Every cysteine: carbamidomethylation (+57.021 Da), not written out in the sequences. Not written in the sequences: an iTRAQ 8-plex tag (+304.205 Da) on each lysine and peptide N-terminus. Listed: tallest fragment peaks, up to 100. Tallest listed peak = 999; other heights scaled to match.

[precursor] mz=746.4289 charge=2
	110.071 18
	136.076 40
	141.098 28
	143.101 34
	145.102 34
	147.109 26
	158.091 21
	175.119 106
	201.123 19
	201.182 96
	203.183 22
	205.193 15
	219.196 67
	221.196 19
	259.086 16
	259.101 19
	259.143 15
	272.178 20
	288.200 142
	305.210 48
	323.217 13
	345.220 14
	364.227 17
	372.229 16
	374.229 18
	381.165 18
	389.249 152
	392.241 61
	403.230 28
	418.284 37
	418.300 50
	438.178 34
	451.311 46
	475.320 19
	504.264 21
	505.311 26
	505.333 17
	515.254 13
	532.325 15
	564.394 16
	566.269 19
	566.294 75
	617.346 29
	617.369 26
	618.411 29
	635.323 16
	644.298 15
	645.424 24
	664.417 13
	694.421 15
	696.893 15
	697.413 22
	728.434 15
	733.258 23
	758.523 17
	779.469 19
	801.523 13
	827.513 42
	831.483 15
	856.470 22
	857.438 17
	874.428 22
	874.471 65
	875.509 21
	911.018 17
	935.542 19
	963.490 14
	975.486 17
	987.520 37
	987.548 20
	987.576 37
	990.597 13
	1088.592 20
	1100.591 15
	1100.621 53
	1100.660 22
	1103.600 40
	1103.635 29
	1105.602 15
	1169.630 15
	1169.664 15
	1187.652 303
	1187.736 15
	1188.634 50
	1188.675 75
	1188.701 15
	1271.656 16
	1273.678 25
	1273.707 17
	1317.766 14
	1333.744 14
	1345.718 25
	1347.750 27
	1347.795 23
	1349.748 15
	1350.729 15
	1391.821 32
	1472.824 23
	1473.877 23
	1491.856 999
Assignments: 175.12 (y1); 288.20 (y2); 389.25 (y3); 617.37 (y5); 874.47 (y7); 987.55 (y8); 1100.62 (y9); 392.24 (b1); 505.33 (b2); 618.41 (b3); 875.51 (b5); 1103.64 (b7); 1317.77 (b9); 158.09 (y1-NH3); 372.23 (y3-NH3); 857.44 (y7-NH3); 1187.65 (b8-NH3); 1491.86 (precursor); 305.21 (whole tag)
Peptide candidates: {"SLLQELDTLR": "99%"}
Modified residues: only the fixed ones
Formula: C58[13C]7H114N17[15N]O21
Mass error: -12.0 ppm
Explained intensity: 51%
Bond coverage: 7 of 9
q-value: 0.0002
Measured neutral mass: 1490.843 Da
Order taken from the database: Q4-E5, L6-D7

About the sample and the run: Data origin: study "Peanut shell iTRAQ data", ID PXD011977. Taxon: Arachis hypogaea. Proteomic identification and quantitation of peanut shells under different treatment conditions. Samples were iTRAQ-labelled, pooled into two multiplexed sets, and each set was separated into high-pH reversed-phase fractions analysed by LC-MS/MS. Conditions of this sample: run type: fraction series; material: shell; extract: high-pH reversed-phase peptide fraction; itraq channels: mixed treatment conditions. Cleavage enzyme: trypsin. Mass spectrometer: TripleTOF 5600.